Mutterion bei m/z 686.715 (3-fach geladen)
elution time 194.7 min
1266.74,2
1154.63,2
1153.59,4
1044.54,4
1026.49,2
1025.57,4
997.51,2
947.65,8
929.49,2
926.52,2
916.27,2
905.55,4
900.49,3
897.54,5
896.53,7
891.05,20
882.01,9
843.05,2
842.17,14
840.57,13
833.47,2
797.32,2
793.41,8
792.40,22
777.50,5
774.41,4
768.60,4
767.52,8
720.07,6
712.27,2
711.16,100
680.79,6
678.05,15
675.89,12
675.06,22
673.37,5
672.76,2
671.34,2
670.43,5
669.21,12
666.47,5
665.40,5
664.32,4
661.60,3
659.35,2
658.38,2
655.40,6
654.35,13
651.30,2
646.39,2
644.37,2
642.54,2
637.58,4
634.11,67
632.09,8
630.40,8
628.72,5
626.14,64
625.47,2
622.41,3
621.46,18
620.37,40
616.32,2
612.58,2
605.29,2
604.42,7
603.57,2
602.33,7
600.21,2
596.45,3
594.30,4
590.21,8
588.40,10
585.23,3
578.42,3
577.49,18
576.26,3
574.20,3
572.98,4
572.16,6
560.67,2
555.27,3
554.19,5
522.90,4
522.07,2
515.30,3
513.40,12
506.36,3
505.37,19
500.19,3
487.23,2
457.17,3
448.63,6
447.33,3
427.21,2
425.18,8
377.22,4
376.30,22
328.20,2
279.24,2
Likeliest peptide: (tmt)-DPLVLEEQLTADEK(tmt)
Chance of being right: 0.99
Runners-up: none
Calculated monoisotopic mass: 2057.1298 Da
Matched intensity: 51%
From protein: Glutaryl-CoA dehydrogenase, mitochondrial (Gcdh, A6IY64)
Position in protein: 61-74
Taxon: Rattus norvegicus
Observed mass: 2057.123 Da
Marked peaks:
- 376.30: y1
- 505.37: y2
- 620.37: y3
- 792.40: y5
- 905.55: y6
- 654.35: b4
- 767.52: b5
- 896.53: b6
- 1025.57: b7
- 513.40: b7^2+
- 1153.59: b8
- 577.49: b8^2+
- 1266.74: b9
- 634.11: b9^2+
- 842.17: b13^2+
- 602.33: y3-18
- 673.37: y4-18
- 774.41: y5-18
- 711.16: b11-18^2+
- 377.22: y1 13C
- 506.36: y2 13C
- 621.46: y3 13C
- 655.40: b4 13C
- 768.60: b5 13C
- 793.41: y5 13C
- 1026.49: b7 13C
- 1154.63: b8 13C

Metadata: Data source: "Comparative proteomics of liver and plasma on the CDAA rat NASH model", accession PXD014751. Organism: Rattus norvegicus. The sample: strain: Han Wistar (RjHan:WI); time: 12 weeks on diet; diet: CDAA and CSAA animals mixed in one TMT plex. The proteins had been digested by trypsin. The spectra come from Orbitrap Fusion Lumos, and fragmentation was by CID. Low-resolution MS/MS; allow 0.5 m/z on fragment masses.